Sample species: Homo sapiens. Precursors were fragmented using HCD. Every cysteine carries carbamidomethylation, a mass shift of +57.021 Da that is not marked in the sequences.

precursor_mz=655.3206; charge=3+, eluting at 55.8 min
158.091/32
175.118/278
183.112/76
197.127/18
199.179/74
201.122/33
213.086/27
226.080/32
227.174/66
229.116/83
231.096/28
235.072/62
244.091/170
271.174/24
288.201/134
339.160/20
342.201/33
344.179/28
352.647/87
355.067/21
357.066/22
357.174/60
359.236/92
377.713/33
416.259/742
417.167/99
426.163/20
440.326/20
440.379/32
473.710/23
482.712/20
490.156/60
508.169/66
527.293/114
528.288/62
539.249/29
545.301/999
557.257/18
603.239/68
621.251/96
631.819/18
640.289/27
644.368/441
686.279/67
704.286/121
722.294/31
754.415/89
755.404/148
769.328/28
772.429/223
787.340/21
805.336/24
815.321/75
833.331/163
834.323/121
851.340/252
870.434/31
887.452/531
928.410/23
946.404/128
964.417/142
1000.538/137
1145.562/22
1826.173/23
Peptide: M[Oxidation]SGSELTELLDQVEGAIR (confidence 99%)
PTMs: oxidation on M1; Explained intensity: 85%; Cleavages seen: 14 of 17; Protein match: Fasciculation and elongation protein zeta-1 (FEZ1, Q99689); Position in protein: 227-244; Neutral mass: 1962.940 Da; Order not fixed by the main ion series: M1-S2, G3-E5
Annotated peaks: 158.091 [y1-NH3], 175.118 [y1], 199.179 [internal LL-CO], 201.122 [internal LD-CO], 213.086 [internal TE-H2O], 227.174 [internal LL], 229.116 [internal LD], 231.096 [internal TE], 235.072 [b2], 244.091 [internal DQ], 271.174 [y2-NH3], 288.201 [y2], 342.201 [internal LLD], 344.179 [internal ELT], 357.174 [internal LDQ], 359.236 [y3], 377.713 [y7-H2O 2+], 416.259 [y4], 490.156 [b5-H2O], 508.169 [b5], 527.293 [y5-H2O], 545.301 [y5], 557.257 [b6-CH4SO], 603.239 [b6-H2O], 621.251 [b6], 644.368 [y6], 704.286 [b7-H2O], 722.294 [b7], 754.415 [y7-H2O], 755.404 [y7-NH3], 772.429 [y7], 787.340 [b8-CH4SO], 833.331 [b8-H2O], 851.340 [b8], 870.434 [y8-NH3], 887.452 [y8], 946.404 [b9-H2O], 964.417 [b9], 1000.538 [y9]